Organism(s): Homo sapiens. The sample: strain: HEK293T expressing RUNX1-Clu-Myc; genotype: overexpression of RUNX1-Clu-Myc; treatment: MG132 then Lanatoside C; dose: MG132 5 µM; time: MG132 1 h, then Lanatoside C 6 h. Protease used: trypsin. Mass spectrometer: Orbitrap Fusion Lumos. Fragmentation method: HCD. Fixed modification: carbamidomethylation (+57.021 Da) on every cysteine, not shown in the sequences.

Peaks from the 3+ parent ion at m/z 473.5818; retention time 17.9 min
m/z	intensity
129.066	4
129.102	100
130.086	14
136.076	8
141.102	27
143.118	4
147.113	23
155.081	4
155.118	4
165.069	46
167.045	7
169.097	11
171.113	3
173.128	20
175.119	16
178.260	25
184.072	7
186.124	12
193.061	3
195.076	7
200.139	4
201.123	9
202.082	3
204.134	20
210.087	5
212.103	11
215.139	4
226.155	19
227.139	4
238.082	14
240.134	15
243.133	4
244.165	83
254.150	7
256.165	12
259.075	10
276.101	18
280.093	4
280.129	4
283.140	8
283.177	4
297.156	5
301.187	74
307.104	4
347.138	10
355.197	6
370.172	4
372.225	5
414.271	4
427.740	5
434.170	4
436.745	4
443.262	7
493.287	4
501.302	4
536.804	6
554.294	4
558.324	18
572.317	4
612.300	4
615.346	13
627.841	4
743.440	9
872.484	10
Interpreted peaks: none made
ID: no confident match
Measured neutral mass: 1417.724 Da